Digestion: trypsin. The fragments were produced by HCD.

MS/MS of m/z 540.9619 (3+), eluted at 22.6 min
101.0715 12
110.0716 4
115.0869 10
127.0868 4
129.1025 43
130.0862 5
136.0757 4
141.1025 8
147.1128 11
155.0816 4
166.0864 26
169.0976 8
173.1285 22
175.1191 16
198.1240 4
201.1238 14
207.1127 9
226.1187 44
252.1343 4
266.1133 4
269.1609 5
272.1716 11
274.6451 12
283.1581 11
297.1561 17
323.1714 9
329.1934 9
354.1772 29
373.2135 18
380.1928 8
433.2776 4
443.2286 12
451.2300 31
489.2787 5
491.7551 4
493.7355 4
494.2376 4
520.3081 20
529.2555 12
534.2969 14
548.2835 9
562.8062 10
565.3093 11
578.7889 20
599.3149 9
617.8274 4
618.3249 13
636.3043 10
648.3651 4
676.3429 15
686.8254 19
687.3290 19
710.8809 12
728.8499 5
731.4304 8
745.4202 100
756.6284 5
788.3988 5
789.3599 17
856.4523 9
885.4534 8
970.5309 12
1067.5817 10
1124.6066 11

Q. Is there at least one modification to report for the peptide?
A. No reportable modification.

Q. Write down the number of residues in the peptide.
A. It has 16 residues.

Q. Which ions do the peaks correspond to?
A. 745.4202 y7; 129.1025 y1-18; 451.2300 internal PQPQ; 354.1772 internal QPQ; 173.1285 a2; 520.3081 y5; 373.2135 y7^2; 297.1561 internal PAQ; 534.2969 y10^2; 201.1238 b2; 618.3249 y12-17^2; 970.5309 y9; 710.8809 y14^2; 101.0715 imm. Q; 147.1128 y1; 1124.6066 y11; 1067.5817 y10; 562.8062 y11^2; 856.4523 y8-17; 599.3149 internal PQSSAK; 323.1714 internal PPQ; 548.2835 internal PPQPQ; 380.1928 internal QGPP; 130.0862 y1-17; 433.2776 y4; 617.8274 y12-18^2; 252.1343 internal GPP; 648.3651 y6

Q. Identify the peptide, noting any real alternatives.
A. {"LSPAQGPPQPQSSAKK": "99%"}